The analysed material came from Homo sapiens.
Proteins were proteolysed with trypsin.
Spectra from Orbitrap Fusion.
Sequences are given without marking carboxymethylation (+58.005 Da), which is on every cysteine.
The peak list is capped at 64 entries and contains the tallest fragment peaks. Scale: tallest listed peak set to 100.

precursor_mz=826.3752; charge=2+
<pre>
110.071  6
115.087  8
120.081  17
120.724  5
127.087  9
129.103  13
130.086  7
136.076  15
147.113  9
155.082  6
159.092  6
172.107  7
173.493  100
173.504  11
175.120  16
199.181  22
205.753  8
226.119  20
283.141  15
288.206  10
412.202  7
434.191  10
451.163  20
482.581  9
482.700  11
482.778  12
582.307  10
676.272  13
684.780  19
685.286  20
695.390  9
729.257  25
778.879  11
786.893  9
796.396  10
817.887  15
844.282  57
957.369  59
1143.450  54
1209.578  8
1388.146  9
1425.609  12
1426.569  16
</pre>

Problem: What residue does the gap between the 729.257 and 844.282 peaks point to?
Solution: Delta = 115.025; match: aspartate (D) (residue mass 115.027).

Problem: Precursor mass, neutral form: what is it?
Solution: 1650.736 Da, calculated as (m/z − 1.00728) × 2.

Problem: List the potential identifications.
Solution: LLGPQWLDYDCDR, very high

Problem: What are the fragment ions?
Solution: int(GP-CO) at 127.087 | imm(Y) at 136.076 | int(GP) at 155.082 | imm(W) at 159.092 | y1 at 175.120 | a2 at 199.181 | int(PQ) at 226.119 | int(GPQ) at 283.141 | int(PQW) at 412.202 | y3 at 451.163 | y10-NH3 2+ at 676.272 | y10 2+ at 684.780 | y10 2+ isotope at 685.286 | b6 at 695.390 | y5 at 729.257 | y6 at 844.282 | y7 at 957.369 | y8 at 1143.450

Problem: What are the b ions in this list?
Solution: b6.

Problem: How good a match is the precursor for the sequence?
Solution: A theoretical m/z of 826.3747 puts the error at +0.6 ppm.

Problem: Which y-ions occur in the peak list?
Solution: y1, y3, y5, y6, y7, y8 and y10.